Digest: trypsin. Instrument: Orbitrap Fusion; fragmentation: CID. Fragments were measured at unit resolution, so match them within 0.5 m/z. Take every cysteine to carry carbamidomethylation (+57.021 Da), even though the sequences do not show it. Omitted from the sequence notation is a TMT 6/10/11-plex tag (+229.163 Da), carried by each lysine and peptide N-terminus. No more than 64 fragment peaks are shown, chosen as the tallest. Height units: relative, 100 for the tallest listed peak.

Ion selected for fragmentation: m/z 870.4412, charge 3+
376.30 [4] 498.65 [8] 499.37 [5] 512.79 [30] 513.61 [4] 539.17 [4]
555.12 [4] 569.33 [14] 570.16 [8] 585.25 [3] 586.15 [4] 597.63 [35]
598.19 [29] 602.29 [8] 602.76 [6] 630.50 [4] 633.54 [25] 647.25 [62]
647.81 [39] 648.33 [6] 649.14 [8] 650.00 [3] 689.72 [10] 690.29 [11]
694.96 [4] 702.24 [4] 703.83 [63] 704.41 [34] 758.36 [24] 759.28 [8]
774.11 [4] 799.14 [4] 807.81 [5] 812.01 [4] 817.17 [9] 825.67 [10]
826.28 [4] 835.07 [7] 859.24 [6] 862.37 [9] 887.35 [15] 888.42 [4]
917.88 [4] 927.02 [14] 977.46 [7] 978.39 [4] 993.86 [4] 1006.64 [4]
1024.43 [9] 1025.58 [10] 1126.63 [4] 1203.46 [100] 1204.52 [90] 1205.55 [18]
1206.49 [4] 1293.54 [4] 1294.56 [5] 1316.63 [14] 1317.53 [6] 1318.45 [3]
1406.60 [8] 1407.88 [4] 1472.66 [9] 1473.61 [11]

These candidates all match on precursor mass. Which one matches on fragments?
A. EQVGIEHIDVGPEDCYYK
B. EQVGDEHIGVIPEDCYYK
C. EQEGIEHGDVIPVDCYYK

B. Matching b and y ions: 13 for A, 21 for B and 7 for C.

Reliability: 99%
Fragment annotation: 376.30 is y1, 539.17 is y2, 862.37 is y4, 977.46 is y5, 1203.46 is y7, 602.29 is y7^2, 1316.63 is y8, 1472.66 is y10, 586.15 is b3, 758.36 is b5, 887.35 is b6, 1024.43 is b7, 512.79 is b7^2, 597.63 is b9^2, 1293.54 is b10, 647.25 is b10^2, 1406.60 is b11, 703.83 is b11^2, 817.17 is b13^2, 694.96 is b11-H2O^2, 569.33 is b8^2 or b3-NH3, 759.28 is b5 13C, 888.42 is b6 13C, 978.39 is y5 13C, 1204.52 is y7 13C, 1317.53 is y8 13C